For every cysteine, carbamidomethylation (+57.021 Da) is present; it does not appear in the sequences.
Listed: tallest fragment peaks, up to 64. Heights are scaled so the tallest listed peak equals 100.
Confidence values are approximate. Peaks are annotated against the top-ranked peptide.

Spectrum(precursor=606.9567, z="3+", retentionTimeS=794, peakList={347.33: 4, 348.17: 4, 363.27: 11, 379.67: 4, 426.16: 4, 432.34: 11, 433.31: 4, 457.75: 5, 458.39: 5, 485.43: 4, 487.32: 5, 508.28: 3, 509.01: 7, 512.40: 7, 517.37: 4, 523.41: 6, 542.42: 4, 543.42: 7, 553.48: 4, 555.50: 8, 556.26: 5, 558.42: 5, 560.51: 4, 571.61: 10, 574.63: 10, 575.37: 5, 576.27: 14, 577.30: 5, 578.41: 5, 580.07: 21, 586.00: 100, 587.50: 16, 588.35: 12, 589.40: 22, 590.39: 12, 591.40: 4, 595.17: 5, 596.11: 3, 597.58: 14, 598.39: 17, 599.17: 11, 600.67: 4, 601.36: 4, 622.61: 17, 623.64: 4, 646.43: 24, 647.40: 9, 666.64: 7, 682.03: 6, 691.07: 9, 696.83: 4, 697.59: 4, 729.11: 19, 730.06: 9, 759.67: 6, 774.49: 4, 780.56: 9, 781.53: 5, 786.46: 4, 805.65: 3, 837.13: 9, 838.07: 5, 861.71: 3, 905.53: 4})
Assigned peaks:
y3	363.27
y6	646.43
y7	774.49
y8	905.53
y11^2	622.61
y12^2	691.07
b5	576.27
b7	786.46
b10^2	587.50
b13^2	729.11
b15^2	837.13
b5 iso1	577.30
y6 iso1	647.40
Putative IDs:
  PGM(+15.99)HHPIQMKPADSEK: 98%
Precursor error: -3.8 ppm | Intensity explained: 25% | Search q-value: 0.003 | Observed mass: 1817.848 Da | Peptide ends: one end was not made by the enzyme | Order not fixed by the main ion series: P1-H4, P6-I7, P11-D13, S14-E15

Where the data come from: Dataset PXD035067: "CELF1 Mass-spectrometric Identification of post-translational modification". Taxon: Homo sapiens. Conditions of this sample: strain: MCF-10A; material: cells, GFP-CELF1 immunoprecipitate gel band; genotype: overexpression of GFP-tagged wild-type CELF1; extract: trypsin digest. Peptides were produced with trypsin as the protease. Fragmentation by CID; spectra measured on Orbitrap Fusion Lumos. Expect fragment mass errors of up to 0.5 m/z.